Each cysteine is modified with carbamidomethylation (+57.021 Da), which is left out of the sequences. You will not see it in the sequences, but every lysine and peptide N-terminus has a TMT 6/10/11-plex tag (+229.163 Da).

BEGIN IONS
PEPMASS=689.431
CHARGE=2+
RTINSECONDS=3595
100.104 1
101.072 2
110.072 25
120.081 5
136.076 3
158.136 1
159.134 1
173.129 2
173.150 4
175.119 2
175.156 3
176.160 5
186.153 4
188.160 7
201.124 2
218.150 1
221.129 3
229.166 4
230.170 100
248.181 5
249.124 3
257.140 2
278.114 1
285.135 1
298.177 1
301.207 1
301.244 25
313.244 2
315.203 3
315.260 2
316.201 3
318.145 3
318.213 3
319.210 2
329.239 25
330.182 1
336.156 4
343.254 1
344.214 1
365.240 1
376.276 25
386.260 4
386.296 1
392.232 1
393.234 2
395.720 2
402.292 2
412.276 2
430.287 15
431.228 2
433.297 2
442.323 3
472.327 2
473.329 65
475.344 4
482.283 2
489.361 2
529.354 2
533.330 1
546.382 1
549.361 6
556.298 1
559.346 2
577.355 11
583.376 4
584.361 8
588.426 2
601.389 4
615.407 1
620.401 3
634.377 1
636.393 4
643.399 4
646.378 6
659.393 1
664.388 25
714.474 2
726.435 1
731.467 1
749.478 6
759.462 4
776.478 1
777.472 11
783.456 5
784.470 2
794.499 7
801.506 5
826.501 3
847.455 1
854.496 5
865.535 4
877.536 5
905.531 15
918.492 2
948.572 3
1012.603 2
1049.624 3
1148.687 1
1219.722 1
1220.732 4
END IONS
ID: VTFSLQPK
Confidence: 99%
Not ruled out: none found
Formula: C59[13C]8H110N12[15N]2O16
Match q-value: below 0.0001
Precursor neutral mass: 1376.847 Da
Residues the ladder does not order: none
Annotation: 101.072 [imm. Q], 120.081 [imm. F], 173.129 [int. SL-CO], 201.124 [int. SL], 221.129 [int. TF-CO], 230.170 [cleaved tag], 249.124 [int. TF], 301.244 [a1], 318.145 [int. TFS-H2O], 329.239 [b1], 336.156 [int. TFS], 376.276 [y1], 402.292 [a2], 412.276 [b2-H2O], 430.287 [b2], 473.329 [y2], 549.361 [a3], 559.346 [b3-H2O], 577.355 [b3], 583.376 [y3-H2O], 584.361 [y3-NH3], 601.389 [y3], 636.393 [a4], 646.378 [b4-H2O], 664.388 [b4], 714.474 [y4], 749.478 [a5], 759.462 [b5-H2O], 777.472 [b5], 801.506 [y5], 877.536 [a6], 905.531 [b6], 948.572 [y6], 1049.624 [y7]
Probably co-isolated: VLSNM(ox)GAHFGGYLVK, 3+, precursor 689.72. Ions: 442.323 [b2], 475.344 [y2], 529.354 [b3], 588.426 [y3], 643.399 [b4], 847.455 [b6], 865.535 [y6], 918.492 [b7], 1012.603 [y7]

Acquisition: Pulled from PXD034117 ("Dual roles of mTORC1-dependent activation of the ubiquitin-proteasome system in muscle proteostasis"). Sample organism: Mus musculus. Recorded for this sample: material: skeletal muscle. Digestion of the proteins employed trypsin. Instrument: Q Exactive HF.